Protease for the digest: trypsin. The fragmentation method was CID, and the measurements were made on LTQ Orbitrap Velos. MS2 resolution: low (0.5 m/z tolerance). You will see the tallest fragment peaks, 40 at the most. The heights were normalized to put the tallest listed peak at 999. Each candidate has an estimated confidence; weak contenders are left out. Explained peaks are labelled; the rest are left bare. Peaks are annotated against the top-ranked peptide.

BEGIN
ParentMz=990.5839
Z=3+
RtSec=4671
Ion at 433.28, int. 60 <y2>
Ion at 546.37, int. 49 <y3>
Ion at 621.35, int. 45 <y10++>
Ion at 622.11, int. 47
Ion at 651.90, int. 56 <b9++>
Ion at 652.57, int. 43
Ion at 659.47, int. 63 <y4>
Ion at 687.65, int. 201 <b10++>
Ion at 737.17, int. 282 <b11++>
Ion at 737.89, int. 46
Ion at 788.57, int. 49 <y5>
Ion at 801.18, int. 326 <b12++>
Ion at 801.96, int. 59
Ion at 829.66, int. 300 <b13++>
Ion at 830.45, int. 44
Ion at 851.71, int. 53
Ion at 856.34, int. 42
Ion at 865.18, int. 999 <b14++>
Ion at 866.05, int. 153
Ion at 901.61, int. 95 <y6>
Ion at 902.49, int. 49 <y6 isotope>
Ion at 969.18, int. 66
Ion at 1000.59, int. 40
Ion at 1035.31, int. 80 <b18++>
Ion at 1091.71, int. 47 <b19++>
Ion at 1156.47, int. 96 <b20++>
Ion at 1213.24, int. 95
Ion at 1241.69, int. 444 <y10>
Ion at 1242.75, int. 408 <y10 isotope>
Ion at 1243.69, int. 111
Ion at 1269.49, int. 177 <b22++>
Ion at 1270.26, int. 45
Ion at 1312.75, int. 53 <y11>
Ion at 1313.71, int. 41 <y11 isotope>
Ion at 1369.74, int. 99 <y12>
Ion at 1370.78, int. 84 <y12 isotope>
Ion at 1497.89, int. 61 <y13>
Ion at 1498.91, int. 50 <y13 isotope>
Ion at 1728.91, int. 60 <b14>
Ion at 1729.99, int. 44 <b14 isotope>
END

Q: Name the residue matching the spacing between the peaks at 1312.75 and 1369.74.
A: The observed gap, 56.99, agrees with the residue mass of glycine (G), 57.02.

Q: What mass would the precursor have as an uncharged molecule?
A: 2968.730 Da [(m/z − 1.00728) × 3].

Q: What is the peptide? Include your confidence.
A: {"[+229.1629]-SSK[+229.1629]PAASQSAVQGAPGSVLEILGK[+229.1629]": "99%"}